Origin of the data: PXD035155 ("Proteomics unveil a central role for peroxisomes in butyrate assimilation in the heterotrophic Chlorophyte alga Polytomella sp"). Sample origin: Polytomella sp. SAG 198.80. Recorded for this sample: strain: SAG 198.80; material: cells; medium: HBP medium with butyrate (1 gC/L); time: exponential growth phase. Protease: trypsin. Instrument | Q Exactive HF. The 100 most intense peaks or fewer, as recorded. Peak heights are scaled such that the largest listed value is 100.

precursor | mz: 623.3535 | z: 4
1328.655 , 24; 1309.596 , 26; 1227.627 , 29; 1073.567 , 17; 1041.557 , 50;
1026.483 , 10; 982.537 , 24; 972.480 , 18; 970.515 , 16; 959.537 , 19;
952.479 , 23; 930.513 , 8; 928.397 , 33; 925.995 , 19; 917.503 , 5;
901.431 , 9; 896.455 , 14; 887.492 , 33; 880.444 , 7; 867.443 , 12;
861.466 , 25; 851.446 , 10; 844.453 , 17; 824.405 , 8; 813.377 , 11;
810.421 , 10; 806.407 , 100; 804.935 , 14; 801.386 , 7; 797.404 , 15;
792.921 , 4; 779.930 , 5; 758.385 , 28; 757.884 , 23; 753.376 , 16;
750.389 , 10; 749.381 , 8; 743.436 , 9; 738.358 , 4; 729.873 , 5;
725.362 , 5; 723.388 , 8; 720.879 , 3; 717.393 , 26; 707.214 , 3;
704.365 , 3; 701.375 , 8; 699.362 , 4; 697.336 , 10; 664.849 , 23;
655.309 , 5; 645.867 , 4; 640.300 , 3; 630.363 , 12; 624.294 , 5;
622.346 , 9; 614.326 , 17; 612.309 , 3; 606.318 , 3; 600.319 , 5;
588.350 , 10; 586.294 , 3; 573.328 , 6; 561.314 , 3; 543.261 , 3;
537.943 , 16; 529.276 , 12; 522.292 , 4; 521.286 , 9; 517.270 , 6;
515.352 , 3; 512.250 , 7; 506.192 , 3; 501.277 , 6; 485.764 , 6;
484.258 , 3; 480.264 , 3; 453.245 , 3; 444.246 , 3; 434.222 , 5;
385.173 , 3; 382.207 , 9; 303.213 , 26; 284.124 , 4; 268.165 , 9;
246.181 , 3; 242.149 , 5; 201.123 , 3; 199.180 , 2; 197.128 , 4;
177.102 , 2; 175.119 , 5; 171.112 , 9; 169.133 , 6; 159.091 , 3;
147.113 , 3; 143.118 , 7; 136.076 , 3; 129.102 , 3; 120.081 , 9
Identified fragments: y1 = 147.113, y2 = 246.181, y5 = 515.352, y9 = 959.537, y9++ = 480.264, y10 = 1073.567, y14++ = 804.935, y15++ = 861.466, y16++ = 925.995, y17++ = 982.537, b2 = 242.149, b10++ = 588.350, y1-H2O = 129.102
First choice: IQATLLEIHRLENVTEDGLVVK (prob. 90%)
Bond coverage: 11 of 21; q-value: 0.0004